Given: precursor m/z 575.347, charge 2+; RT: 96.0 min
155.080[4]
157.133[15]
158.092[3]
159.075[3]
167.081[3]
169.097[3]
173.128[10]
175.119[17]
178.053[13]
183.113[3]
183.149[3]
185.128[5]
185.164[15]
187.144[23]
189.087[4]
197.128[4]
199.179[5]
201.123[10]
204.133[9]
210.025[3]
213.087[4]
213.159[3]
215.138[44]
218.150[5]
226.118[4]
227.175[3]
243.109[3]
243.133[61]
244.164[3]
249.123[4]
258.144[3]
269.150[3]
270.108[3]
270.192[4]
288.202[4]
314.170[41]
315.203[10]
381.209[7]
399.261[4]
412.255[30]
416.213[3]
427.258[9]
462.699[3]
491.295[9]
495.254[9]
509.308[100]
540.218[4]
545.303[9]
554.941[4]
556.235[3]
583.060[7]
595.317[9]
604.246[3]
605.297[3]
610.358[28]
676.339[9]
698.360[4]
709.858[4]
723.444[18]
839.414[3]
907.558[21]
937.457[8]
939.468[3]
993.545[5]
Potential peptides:
  LEAIITPPPAK, probability 0.99
PTMs: none
Intensity explained: 61%
Taxon: Mus musculus
Peak labels: 509.31: y5+, 243.13: b2+, 215.14: a2+, 314.17: b3+, 412.26: y4+, 610.36: y6+, 907.56: y9+, 723.44: y7+, 157.13: AI-CO internal, 315.20: y3+, 201.12: y2-NH3+, 427.26: b4+, 218.15: y2+, 185.13: AI internal, 199.18: II-CO internal, 399.26: a4+, 227.18: II internal, 169.10: PA internal

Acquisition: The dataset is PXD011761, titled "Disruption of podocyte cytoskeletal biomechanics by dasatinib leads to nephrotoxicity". Sample from Mus musculus. Sample conditions: strain: conditionally immortalized mouse podocyte line; material: differentiated podocytes (cultured cells); treatment: dasatinib; dose: 2 µM; time: 1 h treatment; extract: phosphotyrosine immunoprecipitation, in-gel trypsin digest. Protein cleavage by trypsin. Mass spectrometer used: Q Exactive.